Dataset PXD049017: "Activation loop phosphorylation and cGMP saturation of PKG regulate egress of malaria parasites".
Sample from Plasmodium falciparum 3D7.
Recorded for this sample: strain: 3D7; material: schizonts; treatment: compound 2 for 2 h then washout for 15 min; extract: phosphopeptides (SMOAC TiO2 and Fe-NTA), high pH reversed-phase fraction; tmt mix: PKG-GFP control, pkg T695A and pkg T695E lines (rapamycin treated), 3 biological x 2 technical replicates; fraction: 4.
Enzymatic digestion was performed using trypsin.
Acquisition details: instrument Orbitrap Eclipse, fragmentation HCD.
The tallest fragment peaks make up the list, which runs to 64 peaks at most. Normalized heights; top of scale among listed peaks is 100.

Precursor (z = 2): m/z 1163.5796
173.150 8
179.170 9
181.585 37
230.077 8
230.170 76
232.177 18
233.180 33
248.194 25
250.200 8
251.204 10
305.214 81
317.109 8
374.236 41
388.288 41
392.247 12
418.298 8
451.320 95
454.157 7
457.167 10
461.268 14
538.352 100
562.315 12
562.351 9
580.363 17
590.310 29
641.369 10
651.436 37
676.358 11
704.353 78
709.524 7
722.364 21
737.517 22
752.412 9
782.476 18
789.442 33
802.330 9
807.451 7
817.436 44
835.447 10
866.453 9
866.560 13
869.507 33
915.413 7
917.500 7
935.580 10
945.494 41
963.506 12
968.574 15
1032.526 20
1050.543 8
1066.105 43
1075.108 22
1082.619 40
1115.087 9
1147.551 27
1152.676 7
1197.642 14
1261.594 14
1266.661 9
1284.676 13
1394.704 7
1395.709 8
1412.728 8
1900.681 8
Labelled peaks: 451.320: y1 | 538.352: y2 | 651.436: y3 | 782.476: y4 | 869.507: y5 | 968.574: y6 | 1082.619: y7 | 392.247: b1 | 802.330: b4 | 915.413: b5 | 1266.661: y9-NH3 | 461.268: b2-H3PO4 | 590.310: b3-H3PO4 | 704.353: b4-H3PO4 | 817.436: b5-H3PO4 | 945.494: b6-H3PO4 | 1032.526: b7-H3PO4 | 305.214: whole tag
Sequences that fit:
* [TMTpro]-SS[Phospho]ENIQSNNVSMISK[TMTpro] (confidence 70%)
* [TMTpro]-S[Phospho]SENIQSNNVSMISK[TMTpro] (confidence 30%)
Same sequence; the site is what is uncertain.
Taxon: Plasmodium falciparum
Measured neutral mass: 2325.145 Da